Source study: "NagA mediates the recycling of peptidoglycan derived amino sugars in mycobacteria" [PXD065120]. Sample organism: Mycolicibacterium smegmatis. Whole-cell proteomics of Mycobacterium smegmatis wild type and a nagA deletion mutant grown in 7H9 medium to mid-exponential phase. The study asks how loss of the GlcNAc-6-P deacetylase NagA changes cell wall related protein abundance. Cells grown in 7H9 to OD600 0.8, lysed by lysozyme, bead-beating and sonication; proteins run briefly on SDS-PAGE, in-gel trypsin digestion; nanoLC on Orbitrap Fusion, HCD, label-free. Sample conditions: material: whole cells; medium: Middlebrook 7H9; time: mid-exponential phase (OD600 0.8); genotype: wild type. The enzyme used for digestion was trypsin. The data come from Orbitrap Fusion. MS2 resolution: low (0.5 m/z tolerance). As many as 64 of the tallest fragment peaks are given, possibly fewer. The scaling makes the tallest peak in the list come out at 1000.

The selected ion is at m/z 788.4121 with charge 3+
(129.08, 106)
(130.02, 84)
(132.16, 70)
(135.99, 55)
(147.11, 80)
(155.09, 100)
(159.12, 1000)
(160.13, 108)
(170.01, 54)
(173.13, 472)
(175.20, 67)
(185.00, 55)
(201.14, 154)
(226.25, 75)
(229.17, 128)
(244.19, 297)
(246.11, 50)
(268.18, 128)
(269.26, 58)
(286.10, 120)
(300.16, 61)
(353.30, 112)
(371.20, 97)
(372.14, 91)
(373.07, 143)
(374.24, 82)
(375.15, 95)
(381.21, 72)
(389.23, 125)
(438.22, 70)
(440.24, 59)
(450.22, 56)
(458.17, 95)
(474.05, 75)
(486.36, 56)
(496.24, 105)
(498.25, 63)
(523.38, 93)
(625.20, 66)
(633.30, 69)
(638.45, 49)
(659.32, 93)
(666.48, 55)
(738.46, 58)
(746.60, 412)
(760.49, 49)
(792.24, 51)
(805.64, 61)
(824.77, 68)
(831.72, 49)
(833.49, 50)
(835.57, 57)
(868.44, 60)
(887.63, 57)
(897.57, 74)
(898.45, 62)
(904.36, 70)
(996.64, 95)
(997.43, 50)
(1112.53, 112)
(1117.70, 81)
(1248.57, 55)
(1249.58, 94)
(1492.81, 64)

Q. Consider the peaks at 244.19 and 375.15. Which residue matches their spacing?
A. The spacing comes out at 130.96. That corresponds to methionine (M), residue mass 131.04.

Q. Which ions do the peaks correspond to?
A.
  147.11 y1
  244.19 y2
  375.15 y3
  659.32 y5
  760.49 y6
  897.57 y7
  996.64 y8
  746.60 y13++
  831.72 y15++
  201.14 b2
  129.08 y1-H2O
  226.25 y2-H2O
  173.13 a2
  159.12 W immonium

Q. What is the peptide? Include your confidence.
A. {"SIWSDLGLPGLIDVHTHFMPK": "99%"}

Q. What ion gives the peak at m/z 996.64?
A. The annotation at m/z 996.64 is y8, which stands for the last 8 residues (VHTHFMPK), charge 1+.

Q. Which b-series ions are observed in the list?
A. b2.